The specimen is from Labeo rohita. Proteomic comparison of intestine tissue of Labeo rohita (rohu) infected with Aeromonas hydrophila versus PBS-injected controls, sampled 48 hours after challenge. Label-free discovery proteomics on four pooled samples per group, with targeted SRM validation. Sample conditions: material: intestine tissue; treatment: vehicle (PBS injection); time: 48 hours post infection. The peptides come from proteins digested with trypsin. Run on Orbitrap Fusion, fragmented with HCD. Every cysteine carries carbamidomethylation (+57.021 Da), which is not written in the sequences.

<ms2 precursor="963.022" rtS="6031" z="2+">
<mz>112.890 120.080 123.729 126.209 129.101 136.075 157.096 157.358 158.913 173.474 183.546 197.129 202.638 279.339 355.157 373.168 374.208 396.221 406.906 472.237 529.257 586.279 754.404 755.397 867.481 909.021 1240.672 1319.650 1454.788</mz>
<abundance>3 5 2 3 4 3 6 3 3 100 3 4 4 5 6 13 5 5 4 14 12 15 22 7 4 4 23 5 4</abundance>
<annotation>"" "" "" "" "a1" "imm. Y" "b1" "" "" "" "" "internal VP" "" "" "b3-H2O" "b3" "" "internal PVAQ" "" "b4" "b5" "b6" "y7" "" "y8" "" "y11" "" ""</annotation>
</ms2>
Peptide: (+43.01)-ITDVGGVPYLIPVAQPDK (low)
Observed mass: 1924.029 Da